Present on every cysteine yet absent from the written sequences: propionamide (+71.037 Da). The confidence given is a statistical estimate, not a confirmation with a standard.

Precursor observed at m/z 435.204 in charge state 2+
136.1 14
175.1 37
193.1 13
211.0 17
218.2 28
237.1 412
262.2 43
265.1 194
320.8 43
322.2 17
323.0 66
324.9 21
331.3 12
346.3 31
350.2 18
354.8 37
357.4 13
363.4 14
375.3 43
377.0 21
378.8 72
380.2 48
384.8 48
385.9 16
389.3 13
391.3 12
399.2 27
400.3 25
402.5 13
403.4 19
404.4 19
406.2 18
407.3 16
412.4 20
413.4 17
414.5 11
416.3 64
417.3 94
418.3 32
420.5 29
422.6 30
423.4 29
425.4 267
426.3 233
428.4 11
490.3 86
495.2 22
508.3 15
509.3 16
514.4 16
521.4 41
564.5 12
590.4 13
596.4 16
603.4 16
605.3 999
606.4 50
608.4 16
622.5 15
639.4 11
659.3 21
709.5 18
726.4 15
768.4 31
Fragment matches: y1 175.1 | a2 237.1 | y2 262.2 | b2 265.1 | y3 375.3 | b3 380.2 | y6++ 384.8 | y4 490.3 | b4 495.2 | y5 605.3 | y5 M+1 606.4 | y6 768.4
Putative peptide: TYDDISR
Certainty: almost certain
Runners-up: none close
Mods: none
Theoretical neutral mass: 868.3927 Da
Bond coverage: 6 of 6
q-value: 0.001
Precursor neutral mass: 868.393 Da
Residues the ladder does not order: none

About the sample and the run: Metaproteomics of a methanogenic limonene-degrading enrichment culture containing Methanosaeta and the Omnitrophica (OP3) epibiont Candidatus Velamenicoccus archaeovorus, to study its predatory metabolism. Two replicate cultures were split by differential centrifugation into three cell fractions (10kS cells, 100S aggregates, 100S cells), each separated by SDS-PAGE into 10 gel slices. Recorded for this sample: run type: fraction series; organism: Methanosaeta and Candidatus Velamenicoccus archaeovorus (enrichment culture); material: cells; medium: methanogenic medium with limonene as carbon source; extract: 10 000 S pellet (10kS cells); fraction: gel slice 04. Proteins were cut into peptides with trypsin. Run on LTQ Orbitrap Velos, fragmented with CID. Fragment m/z values are accurate only to about 0.5.